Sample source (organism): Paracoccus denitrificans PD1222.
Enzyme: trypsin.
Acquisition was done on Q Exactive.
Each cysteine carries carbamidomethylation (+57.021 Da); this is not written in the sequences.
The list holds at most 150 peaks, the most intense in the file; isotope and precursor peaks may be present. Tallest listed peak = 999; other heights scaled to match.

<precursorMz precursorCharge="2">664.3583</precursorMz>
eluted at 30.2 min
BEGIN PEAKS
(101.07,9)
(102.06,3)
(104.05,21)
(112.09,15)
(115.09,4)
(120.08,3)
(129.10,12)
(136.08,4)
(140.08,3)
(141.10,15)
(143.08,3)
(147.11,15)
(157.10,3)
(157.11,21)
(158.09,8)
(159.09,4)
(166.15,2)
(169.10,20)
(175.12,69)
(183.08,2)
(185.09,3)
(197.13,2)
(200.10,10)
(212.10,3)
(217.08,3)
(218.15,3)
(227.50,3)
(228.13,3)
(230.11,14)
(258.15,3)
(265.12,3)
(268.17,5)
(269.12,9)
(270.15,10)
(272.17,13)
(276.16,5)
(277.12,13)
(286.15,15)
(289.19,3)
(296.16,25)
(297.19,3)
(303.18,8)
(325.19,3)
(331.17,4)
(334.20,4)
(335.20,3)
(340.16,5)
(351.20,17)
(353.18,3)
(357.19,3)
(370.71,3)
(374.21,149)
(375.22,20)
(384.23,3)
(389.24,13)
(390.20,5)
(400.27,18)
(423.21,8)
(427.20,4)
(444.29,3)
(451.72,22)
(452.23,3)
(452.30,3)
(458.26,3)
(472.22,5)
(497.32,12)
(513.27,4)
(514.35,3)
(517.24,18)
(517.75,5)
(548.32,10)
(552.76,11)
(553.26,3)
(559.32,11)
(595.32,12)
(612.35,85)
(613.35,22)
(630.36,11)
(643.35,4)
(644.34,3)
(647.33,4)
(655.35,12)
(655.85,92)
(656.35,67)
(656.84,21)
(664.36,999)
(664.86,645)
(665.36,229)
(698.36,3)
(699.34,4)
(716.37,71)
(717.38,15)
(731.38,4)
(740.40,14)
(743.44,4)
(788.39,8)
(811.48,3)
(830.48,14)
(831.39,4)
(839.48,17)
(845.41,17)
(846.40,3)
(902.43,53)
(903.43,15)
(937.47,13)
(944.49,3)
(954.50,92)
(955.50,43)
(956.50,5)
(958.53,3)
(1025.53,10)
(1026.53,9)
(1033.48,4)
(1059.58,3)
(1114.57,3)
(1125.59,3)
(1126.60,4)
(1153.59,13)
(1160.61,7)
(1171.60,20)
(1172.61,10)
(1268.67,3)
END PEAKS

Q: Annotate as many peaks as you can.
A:
175.12  y1 +R
303.18  y2 +Q
374.21  y3 +A
716.37  y6 +QVD
831.39  y7 +D
944.49  y8 +I
1171.60  y11 +GGI
384.23  b4
497.32  b5 +I
612.35  b6 +D
740.40  b7 +Q
370.71  b7++
839.48  b8 +V
954.50  b9 +D
1025.53  b10 +A
513.27  b10++
1153.59  b11 +Q
157.11  y1-H2O
158.09  y1-NH3
286.15  y2-NH3
357.19  y3-NH3
472.22  y4-NH3
698.36  y6-H2O
699.34  y6-NH3
595.32  b6-NH3
937.47  b9-NH3
811.48  a8
655.35  p-H2O++
655.85  p-NH3++
664.36  p++
200.10  int AQ
228.13  int QV
101.07  imm Q
112.09  imm R-NH3
375.22  y3 isotope
613.35  b6 isotope
656.35  p-NH3++ isotope
656.84  p-NH3++ 2nd isotope
664.86  p++ isotope
665.36  p++ 2nd isotope
717.38  y6 isotope
955.50  b9 isotope
956.50  b9 2nd isotope
1026.53  b10 isotope
1172.61  y11 isotope

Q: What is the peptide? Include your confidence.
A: RGGIIDQVDAQR, secure, 99%

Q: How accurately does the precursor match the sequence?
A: Using the theoretical m/z of 664.3575, one obtains an error of +1.2 ppm.

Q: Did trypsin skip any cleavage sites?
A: Total missed: 1 (after R1).

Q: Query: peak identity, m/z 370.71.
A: Ion b7++ is the peak at m/z 370.71: the first 7 residues (RGGIIDQ), charge 2+.